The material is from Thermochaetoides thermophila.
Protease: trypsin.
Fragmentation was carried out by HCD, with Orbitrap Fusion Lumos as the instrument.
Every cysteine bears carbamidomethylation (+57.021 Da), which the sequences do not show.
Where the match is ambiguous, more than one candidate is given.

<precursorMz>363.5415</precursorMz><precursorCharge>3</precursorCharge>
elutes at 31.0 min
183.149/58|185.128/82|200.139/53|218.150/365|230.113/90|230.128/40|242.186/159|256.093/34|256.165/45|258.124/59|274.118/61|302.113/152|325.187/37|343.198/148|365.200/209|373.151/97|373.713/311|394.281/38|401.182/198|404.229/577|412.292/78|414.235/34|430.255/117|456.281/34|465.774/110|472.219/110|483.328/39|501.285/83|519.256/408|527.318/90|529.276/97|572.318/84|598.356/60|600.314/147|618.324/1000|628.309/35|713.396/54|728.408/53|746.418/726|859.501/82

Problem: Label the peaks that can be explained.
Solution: 218.150 -> y2+, 404.229 -> y3+, 519.256 -> y4+, 618.324 -> y5+, 746.418 -> y6+, 373.713 -> y6++, 859.501 -> y7+, 430.255 -> y7++, 465.774 -> y8++, 230.113 -> b3+, 343.198 -> b4+, 200.139 -> y2-H2O+, 600.314 -> y5-H2O+, 728.408 -> y6-H2O+, 365.200 -> y6-NH3++, 325.187 -> b4-H2O+, 185.128 -> internal AL, 230.128 -> internal WA-CO, 242.186 -> internal LK, 256.165 -> internal AAL, 258.124 -> internal WA, 274.118 -> internal DW-CO, 302.113 -> internal DW, 373.151 -> internal DWA, 401.182 -> internal VDW, 412.292 -> internal ALKV, 456.281 -> internal LKVD, 472.219 -> internal VDWA, 529.276 -> internal KVDW

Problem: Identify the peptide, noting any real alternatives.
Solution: SAALKVDWAK
Chance of being right: 99%

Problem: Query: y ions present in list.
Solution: y2, y3, y4, y5, y6, y7 and y8.

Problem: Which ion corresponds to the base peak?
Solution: What appears at m/z 618.324 is y5+, namely the last 5 residues (VDWAK), charge 1+.